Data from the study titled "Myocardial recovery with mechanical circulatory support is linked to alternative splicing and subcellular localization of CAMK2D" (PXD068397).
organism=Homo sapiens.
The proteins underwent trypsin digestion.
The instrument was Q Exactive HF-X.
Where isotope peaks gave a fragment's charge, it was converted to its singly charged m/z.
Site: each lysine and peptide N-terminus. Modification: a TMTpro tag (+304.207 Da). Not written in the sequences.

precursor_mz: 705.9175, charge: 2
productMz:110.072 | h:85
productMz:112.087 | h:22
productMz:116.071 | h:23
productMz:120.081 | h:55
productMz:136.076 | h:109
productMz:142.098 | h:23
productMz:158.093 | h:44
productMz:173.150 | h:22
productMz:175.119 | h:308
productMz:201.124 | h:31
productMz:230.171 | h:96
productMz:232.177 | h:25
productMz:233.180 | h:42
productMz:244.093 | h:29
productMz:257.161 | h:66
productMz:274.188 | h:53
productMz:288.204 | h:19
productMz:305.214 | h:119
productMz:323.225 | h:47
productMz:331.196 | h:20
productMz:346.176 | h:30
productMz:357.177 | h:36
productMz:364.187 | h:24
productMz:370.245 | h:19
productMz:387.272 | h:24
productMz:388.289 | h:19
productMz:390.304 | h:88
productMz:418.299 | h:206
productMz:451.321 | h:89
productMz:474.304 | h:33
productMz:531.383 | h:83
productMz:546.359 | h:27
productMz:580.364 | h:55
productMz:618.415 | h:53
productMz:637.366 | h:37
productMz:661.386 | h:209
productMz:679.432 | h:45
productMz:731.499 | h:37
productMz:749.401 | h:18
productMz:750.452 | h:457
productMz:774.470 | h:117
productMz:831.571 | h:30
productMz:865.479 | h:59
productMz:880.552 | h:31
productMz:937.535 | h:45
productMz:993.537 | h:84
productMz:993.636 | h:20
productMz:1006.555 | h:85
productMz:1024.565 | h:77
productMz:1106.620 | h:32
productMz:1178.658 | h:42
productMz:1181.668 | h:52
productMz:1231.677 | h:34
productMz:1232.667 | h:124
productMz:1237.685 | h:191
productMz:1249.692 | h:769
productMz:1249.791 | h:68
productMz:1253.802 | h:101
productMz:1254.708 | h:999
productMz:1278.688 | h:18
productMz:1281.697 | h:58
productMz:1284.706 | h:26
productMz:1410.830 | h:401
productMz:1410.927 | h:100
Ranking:
  LQDLYSIVR - 99%
Matched intensity: 43%
Cleavages seen: 8 of 8
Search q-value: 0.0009
Protein match: Collagen alpha-1(XVIII) chain (COL18A1, P39060)
Position in protein: 1625-1633
Order taken from the database: none
Assignments:
ion	m/z
y(6)	750.452
precursor	1410.830
y(1)	175.119
b(3)	661.386
b(1)	418.299
whole tag	305.214
b(4)	774.470
immonium Y	136.076
a(1)	390.304
b(6)-H2O	1006.555
y(8)	993.537
b(6)	1024.565
y(2)-NH3	257.161
y(7)	865.479
y(2)	274.188
b(5)	937.535
y(1)-NH3	158.093
y(5)	637.366
int. QDL	357.177
y(4)	474.304
int. LYS-H2O	346.176
b(2)	546.359
y(3)	387.272
int. LYS	364.187
immonium R-NH3	112.087
y(3)-NH3	370.245